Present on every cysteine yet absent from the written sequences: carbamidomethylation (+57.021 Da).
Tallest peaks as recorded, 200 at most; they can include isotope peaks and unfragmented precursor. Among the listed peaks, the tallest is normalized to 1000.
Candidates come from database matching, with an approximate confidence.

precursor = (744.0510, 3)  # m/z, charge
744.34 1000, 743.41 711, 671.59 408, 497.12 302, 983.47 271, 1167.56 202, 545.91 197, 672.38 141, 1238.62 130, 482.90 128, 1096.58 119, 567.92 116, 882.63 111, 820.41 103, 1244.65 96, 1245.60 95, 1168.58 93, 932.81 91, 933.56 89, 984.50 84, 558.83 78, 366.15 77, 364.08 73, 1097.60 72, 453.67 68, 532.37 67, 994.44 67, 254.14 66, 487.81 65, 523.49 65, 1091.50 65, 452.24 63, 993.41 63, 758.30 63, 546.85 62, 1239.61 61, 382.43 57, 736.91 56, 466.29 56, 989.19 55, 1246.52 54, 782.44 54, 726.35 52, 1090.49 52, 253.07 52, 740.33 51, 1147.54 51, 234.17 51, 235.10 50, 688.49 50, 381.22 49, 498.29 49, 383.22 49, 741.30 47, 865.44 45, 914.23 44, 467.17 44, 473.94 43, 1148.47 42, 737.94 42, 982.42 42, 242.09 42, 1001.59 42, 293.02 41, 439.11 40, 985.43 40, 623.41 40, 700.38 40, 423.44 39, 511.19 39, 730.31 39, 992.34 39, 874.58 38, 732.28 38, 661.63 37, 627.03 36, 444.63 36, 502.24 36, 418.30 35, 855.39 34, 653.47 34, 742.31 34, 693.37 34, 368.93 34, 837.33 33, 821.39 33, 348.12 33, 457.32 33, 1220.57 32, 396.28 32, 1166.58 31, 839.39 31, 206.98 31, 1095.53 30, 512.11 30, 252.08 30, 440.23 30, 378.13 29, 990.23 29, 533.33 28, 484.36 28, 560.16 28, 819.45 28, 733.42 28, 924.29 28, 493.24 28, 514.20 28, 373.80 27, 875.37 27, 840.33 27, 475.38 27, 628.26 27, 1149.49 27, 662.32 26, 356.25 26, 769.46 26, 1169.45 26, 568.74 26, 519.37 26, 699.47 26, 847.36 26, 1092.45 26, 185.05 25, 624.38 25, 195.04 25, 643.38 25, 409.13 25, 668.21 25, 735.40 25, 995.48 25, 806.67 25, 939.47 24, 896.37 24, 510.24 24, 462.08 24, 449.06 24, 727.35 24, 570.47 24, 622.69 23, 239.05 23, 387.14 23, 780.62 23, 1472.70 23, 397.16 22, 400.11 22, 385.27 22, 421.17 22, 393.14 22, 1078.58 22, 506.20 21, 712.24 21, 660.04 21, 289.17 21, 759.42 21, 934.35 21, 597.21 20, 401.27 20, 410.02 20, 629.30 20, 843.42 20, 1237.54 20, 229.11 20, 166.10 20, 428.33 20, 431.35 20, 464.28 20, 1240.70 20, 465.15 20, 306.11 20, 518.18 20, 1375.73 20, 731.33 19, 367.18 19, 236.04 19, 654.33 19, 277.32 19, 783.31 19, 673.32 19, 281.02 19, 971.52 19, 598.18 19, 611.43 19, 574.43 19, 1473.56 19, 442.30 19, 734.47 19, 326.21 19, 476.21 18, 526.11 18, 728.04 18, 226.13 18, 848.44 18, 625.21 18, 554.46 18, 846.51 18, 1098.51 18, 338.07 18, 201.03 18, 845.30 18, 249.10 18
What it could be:
1) IDHTGFSPHAAIYSTR[Label:13C(6)15N(4)]PDVK[Label:13C(6)15N(2)] (0.99)
Calculated monoisotopic mass: 2229.1297 Da
Explained intensity: 26%
Bond coverage: 12 of 19
Protein match: Gamma-adducin (ADD3, Q9UEY8)
Location: 208-227
Fragment matches: 201.03 [a(2)], 229.11 [b(2)], 254.14 [y(2)], 348.12 [b(3)-H2O], 366.15 [b(3)], 367.18 [b(3) 13C], 466.29 [y(4)], 497.12 [b(9)^2], 506.20 [b(5)-H2O], 532.37 [b(10)^2], 558.83 [b(11)-H2O^2], 567.92 [b(11)^2], 688.49 [y(12)^2], 730.31 [a(7)], 736.91 [y(13)^2], 758.30 [b(7)], 759.42 [b(7) 13C], 820.41 [y(7)], 821.39 [y(7) 13C], 837.33 [b(8)-H2O], 855.39 [b(8)], 882.63 [y(16)^2], 983.47 [y(8)], 984.50 [y(8) 13C], 989.19 [b(18)^2], 992.34 [b(9)], 1001.59 [y(18)^2], 1078.58 [y(9)-H2O], 1096.58 [y(9)], 1097.60 [y(9) 13C], 1167.56 [y(10)], 1168.58 [y(10) 13C], 1238.62 [y(11)], 1239.61 [y(11) 13C], 1375.73 [y(12)], 1472.70 [y(13)], 1473.56 [y(13) 13C]

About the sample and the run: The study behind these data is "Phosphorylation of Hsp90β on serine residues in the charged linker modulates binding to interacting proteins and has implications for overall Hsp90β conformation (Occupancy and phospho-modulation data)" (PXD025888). The biological source of the sample is Homo sapiens. Run on Orbitrap Fusion. The fragment scans are low resolution (about ±0.5 m/z).